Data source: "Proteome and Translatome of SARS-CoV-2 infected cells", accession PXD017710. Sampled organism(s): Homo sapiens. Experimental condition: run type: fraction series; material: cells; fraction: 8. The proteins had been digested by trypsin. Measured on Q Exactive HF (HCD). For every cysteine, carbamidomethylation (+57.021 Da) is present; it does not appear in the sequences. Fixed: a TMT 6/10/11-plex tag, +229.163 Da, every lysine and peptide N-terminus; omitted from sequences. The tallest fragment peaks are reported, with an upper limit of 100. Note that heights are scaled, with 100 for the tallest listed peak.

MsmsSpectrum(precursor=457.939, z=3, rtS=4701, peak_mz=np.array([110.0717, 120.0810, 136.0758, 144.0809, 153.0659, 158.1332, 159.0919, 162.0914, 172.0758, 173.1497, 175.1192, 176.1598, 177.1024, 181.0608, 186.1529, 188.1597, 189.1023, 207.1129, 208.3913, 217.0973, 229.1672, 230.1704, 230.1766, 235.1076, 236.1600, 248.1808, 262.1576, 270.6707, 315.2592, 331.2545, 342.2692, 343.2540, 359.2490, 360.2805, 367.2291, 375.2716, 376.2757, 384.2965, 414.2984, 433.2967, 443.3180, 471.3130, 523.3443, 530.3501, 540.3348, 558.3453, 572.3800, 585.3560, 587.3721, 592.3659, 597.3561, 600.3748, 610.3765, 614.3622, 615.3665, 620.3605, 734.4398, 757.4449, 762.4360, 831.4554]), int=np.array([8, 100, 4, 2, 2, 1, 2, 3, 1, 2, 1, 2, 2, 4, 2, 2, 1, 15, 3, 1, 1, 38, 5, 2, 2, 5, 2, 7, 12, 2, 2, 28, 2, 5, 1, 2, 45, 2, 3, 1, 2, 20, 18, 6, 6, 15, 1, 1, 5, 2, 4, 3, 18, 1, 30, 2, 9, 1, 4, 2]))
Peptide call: IQSGFSFK, 99%
Monoisotopic mass: 1370.7964 Da | Explained intensity: 81% | From protein: Regulator of microtubule dynamics protein 3 (RMDN3, Q96TC7) | Position in protein: 342-349 | Organism: Homo sapiens | Observed mass: 1370.795 Da
Peak annotations:
* 376.28 = y1
* 523.34 = y2
* 610.38 = y3
* 757.44 = y4
* 343.25 = b1
* 471.31 = b2
* 558.35 = b3
* 615.37 = b4
* 762.44 = b5
* 359.25 = y1-NH3
* 592.37 = y3-H2O
* 540.33 = b3-H2O
* 597.36 = b4-H2O
* 831.46 = b6-H2O
* 315.26 = a1
* 443.32 = a2
* 530.35 = a3
* 587.37 = a4
* 734.44 = a5
* 207.11 = int(FS-CO)
* 217.10 = int(FS-H2O)
* 235.11 = int(FS)
* 120.08 = imm. F
* 230.17 = tag ion